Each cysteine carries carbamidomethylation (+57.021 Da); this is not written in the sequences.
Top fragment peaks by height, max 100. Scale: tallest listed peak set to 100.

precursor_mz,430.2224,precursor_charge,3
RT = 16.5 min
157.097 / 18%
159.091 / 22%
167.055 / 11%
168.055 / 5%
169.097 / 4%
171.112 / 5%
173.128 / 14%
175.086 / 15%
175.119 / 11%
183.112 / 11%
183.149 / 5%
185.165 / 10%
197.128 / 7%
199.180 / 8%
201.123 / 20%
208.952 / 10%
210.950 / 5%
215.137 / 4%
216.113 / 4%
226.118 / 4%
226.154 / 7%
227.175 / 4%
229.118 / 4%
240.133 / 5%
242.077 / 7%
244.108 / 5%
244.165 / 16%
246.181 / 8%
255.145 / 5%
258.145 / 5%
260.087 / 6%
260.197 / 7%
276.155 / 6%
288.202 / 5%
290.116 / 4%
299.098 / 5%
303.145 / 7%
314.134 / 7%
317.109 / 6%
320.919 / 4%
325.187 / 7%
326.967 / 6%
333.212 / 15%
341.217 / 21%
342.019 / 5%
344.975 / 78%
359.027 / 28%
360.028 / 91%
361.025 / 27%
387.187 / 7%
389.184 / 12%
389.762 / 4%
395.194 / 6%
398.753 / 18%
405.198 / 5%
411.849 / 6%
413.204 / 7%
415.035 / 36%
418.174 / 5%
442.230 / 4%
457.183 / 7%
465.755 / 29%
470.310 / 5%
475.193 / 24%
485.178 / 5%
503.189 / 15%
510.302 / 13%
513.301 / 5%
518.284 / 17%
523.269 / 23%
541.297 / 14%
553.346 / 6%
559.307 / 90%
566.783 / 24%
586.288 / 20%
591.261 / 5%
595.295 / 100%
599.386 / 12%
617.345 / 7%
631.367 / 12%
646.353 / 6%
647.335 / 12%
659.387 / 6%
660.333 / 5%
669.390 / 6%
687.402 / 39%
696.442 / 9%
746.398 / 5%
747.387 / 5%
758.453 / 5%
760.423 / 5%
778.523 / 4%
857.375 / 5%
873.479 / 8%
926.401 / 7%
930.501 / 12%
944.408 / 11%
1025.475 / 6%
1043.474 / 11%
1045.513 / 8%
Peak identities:
157.097	b2
159.091	imm W
226.118	b3-H2O
242.077	GSD-H2O internal
246.181	y2
260.087	GSD internal
314.134	PES internal
317.109	GSDG internal
333.212	y3
405.198	b8-H2O²⁺
413.204	PESV internal
442.230	KPES internal
465.755	y8²⁺
523.269	y9²⁺
541.297	y5-H2O
559.307	y5
566.783	y10²⁺
586.288	y11-H2O²⁺
595.295	y11²⁺
669.390	y6-H2O
687.402	y6
873.479	y7
930.501	y8
1025.475	b10-H2O
1043.474	b10
Hits:
* VGSDGWKPESVK [99%]
Monoisotopic mass: 1287.6459 Da
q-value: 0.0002
Measured neutral mass: 1287.645 Da
Order taken from the database: P8-E9, V11-K12

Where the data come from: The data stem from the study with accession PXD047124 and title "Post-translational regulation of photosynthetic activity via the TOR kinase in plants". The specimen is from Nicotiana benthamiana. Sample conditions: material: leaf. The protein sample was treated with trypsin for digestion. Note that the data were acquired on Q Exactive with HCD fragmentation.